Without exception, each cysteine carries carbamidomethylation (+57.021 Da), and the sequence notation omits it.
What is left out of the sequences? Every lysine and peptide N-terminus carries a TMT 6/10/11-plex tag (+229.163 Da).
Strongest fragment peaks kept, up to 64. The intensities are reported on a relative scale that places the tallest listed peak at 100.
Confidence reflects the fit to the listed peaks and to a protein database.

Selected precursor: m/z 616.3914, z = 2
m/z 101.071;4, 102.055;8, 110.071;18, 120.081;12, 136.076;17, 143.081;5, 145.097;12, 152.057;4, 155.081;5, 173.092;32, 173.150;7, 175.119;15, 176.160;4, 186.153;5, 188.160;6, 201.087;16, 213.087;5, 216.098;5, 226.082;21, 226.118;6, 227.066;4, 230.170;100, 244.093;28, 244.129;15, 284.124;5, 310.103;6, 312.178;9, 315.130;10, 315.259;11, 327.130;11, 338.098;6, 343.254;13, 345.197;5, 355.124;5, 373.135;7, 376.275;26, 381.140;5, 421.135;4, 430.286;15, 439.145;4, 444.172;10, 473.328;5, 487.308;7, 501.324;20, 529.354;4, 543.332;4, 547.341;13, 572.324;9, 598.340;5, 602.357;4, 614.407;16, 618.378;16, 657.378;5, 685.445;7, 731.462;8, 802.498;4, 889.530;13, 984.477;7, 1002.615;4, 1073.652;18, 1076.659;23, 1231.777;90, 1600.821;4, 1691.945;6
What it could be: {"LSAIAGNK": 0.99}
Formula: C49[13C]8H100N12[15N]2O15; Theoretical neutral mass: 1230.7702 Da; Precursor error: -1.6 ppm; Explained intensity: 45%; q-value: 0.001; Protein: Rho GTPase-activating protein 32 (ARHGAP32, A7KAX9); Protein positions: 222-229; Taxon: Homo sapiens; Neutral mass: 1230.768 Da; Order taken from the database: G6-N7
Ion assignments:
- tag ion, 230.17
- a1, 315.26
- b1, 343.25
- y1, 376.28
- b2, 430.29
- a3, 473.33
- b3, 501.32
- y3, 547.34
- b4, 614.41
- y4, 618.38
- b5, 685.45
- y5, 731.46
- y6, 802.50
- y7, 889.53
- prec, 1231.78

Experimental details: Taxonomy: Homo sapiens. The sample: material: esophageal biopsy; multiplexed: Barrett's esophagus, paired adjacent normal and non-Barrett's control biopsies. Digestion: trypsin. MS/MS acquired on Q Exactive HF-X. Fragment peaks have been charge-reduced to 1+ wherever their charge could be determined.